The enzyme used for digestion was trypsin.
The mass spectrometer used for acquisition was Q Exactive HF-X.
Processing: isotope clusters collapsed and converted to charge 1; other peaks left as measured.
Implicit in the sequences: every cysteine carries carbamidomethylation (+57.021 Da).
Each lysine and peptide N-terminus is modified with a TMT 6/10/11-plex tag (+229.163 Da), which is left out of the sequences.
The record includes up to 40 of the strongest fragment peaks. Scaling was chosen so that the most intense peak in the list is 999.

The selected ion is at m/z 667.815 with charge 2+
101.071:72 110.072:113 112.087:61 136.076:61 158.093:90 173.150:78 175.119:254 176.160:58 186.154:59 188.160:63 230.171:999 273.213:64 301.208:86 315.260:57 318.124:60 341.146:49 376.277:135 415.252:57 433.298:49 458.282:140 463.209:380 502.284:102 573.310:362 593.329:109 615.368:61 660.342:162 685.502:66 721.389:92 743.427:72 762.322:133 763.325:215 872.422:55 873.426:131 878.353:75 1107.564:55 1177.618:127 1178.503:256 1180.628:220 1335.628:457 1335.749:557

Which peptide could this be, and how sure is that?
LDDSPDQCR
Confidence: 99%

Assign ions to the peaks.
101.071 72 imm Q
110.072 113 unknown
112.087 61 imm R-17
136.076 61 unknown
158.093 90 y1-17
173.150 78 unknown
175.119 254 y1
176.160 58 unknown
186.154 59 unknown
188.160 63 unknown
230.171 999 cleaved tag
273.213 64 unknown
301.208 86 unknown
315.260 57 a1
318.124 60 y2-17
341.146 49 internal PDQ
376.277 135 unknown
415.252 57 unknown
433.298 49 unknown
458.282 140 b2
463.209 380 y3
502.284 102 unknown
573.310 362 b3
593.329 109 unknown
615.368 61 unknown
660.342 162 b4
685.502 66 unknown
721.389 92 unknown
743.427 72 unknown
762.322 133 y6
763.325 215 unknown
872.422 55 b6
873.426 131 unknown
878.353 75 unknown
1107.564 55 unknown
1177.618 127 unknown
1178.503 256 unknown
1180.628 220 unknown
1335.628 457 unknown
1335.749 557 unknown

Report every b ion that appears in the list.
b2, b3, b4 and b6.

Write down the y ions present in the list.
y1, y3 and y6.

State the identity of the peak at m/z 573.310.
The peak at m/z 573.310 belongs to b3, i.e. the first 3 residues (LDD), charge 1+.